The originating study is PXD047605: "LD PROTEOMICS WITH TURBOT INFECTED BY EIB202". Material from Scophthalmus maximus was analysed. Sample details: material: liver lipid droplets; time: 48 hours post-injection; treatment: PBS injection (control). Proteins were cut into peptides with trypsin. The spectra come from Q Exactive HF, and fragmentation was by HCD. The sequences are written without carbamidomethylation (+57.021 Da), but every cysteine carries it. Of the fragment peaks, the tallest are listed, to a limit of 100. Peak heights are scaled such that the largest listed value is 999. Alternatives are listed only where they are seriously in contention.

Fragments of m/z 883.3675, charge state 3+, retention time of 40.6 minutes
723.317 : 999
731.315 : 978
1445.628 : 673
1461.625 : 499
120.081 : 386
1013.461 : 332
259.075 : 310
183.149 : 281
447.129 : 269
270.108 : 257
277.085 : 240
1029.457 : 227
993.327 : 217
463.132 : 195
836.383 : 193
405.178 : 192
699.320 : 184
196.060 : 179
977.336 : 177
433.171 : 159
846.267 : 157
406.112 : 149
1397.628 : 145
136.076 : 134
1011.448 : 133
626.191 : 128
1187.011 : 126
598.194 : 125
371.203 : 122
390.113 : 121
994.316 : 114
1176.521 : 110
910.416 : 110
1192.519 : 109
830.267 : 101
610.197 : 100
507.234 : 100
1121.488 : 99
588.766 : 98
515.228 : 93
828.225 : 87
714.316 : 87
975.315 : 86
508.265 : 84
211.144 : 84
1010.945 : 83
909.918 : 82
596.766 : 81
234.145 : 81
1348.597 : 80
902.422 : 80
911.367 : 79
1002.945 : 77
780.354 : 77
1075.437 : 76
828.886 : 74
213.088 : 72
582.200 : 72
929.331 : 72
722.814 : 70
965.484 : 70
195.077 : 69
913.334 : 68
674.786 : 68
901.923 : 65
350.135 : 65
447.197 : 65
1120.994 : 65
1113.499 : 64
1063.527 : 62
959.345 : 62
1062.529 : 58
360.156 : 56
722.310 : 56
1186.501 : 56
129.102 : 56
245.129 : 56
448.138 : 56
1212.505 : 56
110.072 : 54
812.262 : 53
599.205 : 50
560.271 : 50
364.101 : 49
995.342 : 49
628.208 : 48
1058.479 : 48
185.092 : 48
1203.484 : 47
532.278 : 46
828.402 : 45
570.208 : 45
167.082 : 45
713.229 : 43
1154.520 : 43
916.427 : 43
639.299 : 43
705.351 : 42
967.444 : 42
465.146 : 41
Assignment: EM(ox)MGYSDFPIPGDYPNYM(ox)HHSK, probability 0.95
Modified residues: oxidation on M2 and oxidation on M18
Matched intensity: 47%
Observed mass: 2647.081 Da
Order not shown by the fragments: E1-M2, S6-D7, P9-I10, P11-D13, P15-M18, S21-K22
Annotated peaks: 110.072 is H immonium, 120.081 is F immonium, 129.102 is y1-H2O, 136.076 is Y immonium, 213.088 is b2-CH4SO, 234.145 is y2, 259.075 is b2-H2O, 270.108 is internal PGD, 277.085 is b2, 350.135 is internal SDF, 360.156 is internal DFP, 371.203 is y3, 390.113 is b3-H2O, 433.171 is internal PGDY, 465.146 is b4, 508.265 is y4, 515.228 is y8 2+, 596.766 is y9 2+, 610.197 is b5-H2O, 628.208 is b5, 699.320 is y12-CH4SO 2+, 722.310 is y12-H2O 2+, 722.814 is y12-H2O 2+ 13C, 731.315 is y12 2+, 812.262 is b7-H2O, 830.267 is b7, 836.383 is y14 2+, 909.918 is y15 2+, 910.416 is y15 2+ 13C, 913.334 is b8-CH4SO, 977.336 is b8, 1010.945 is y17 2+, 1011.448 is y8-H2O, 1029.457 is y8, 1120.994 is y19 2+, 1121.488 is y19 2+ 13C, 1186.501 is y20 2+, 1187.011 is y20 2+ 13C, 1192.519 is y9, 1397.628 is y12-CH4SO, 1461.625 is y12